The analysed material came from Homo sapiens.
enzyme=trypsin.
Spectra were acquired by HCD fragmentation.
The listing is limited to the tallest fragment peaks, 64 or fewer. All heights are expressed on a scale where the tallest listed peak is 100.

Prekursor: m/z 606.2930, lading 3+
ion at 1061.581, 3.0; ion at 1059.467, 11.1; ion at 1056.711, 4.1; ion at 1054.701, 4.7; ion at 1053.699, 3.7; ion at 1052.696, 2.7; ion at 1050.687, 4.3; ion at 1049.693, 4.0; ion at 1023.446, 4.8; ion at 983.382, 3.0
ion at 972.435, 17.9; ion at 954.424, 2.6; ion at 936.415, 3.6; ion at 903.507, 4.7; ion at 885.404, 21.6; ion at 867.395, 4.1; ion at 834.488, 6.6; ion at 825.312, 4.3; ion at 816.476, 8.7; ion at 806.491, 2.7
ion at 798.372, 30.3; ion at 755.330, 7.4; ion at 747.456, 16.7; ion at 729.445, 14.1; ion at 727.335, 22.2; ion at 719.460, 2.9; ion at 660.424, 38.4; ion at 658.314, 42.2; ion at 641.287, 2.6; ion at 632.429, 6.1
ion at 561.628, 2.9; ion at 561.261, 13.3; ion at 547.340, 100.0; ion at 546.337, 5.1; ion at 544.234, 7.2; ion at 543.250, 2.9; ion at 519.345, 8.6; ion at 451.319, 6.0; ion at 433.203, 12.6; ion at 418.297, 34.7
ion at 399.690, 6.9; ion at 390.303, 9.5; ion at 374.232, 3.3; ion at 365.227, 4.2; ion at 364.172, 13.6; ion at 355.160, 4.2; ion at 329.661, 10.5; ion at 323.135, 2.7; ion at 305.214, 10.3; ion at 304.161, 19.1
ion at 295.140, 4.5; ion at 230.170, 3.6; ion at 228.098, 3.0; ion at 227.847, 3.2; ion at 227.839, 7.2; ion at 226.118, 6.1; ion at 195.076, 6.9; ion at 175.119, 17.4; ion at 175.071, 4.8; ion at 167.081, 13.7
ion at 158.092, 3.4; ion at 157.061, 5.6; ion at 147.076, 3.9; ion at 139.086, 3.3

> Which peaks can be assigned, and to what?
175.119 y1; 304.161 y2; 433.203 y3; 561.261 y4; 658.314 y5; 329.661 y5^2+; 825.312 y6; 983.382 y8; 418.297 b1; 547.340 b2; 660.424 b3; 747.456 b4; 834.488 b5; 158.092 y1-NH3; 543.250 y4-H2O; 544.234 y4-NH3; 641.287 y5-NH3; 727.335 y6-H3PO4; 364.172 y6-H3PO4^2+; 798.372 y7-H3PO4; 399.690 y7-H3PO4^2+; 885.404 y8-H3PO4; 972.435 y9-H3PO4; 1059.467 y10-H3PO4; 729.445 b4-H2O; 816.476 b5-H2O; 903.507 b6-H2O; 1061.581 b8-H3PO4; 390.303 a1; 519.345 a2; 632.429 a3; 719.460 a4; 806.491 a5; 147.076 int. SS-CO; 157.061 int. SS-H2O; 175.071 int. SS; 226.118 int. PQ; 355.160 int. PQE; 305.214 tag ion

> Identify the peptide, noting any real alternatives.
[TMTpro]-LELSSSAS[Phospho]PQEER (0.99)

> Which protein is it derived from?
Activating molecule in BECN1-regulated autophagy protein 1 (AMBRA1, Q9C0C7), residues 632 to 644.

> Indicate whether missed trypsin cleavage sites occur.
Count: 0.